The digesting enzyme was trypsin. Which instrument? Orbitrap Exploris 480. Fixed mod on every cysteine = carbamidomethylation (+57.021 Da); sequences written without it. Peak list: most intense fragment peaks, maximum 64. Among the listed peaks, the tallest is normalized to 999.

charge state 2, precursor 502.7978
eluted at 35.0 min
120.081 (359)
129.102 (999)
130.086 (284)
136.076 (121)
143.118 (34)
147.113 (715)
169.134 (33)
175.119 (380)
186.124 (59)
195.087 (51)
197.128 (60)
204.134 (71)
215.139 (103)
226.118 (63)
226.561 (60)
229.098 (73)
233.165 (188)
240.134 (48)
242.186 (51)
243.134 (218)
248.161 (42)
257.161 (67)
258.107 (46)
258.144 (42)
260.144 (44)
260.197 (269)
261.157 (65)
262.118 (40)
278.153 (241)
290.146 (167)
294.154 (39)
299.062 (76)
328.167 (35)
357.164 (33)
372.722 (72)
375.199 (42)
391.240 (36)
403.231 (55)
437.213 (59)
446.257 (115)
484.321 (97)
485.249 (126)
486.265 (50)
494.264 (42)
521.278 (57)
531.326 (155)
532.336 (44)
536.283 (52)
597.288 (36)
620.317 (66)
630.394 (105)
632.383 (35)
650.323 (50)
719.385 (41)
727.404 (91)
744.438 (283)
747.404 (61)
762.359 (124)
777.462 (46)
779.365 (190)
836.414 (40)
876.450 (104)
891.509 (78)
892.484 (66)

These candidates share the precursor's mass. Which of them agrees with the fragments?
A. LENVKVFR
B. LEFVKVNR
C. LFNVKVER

Answer: C, LFNVKVER.

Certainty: high
Annotated peaks: 175.119 y1+; 120.081 imm(F); 744.438 y6+; 233.165 a2+; 531.326 y4+; 446.257 y7++; 630.394 y5+; 727.404 y6-NH3+; 891.509 y7+; 372.722 y6++; 257.161 y4-H2O++; 261.157 b2+; 403.231 y3+; 375.199 b3+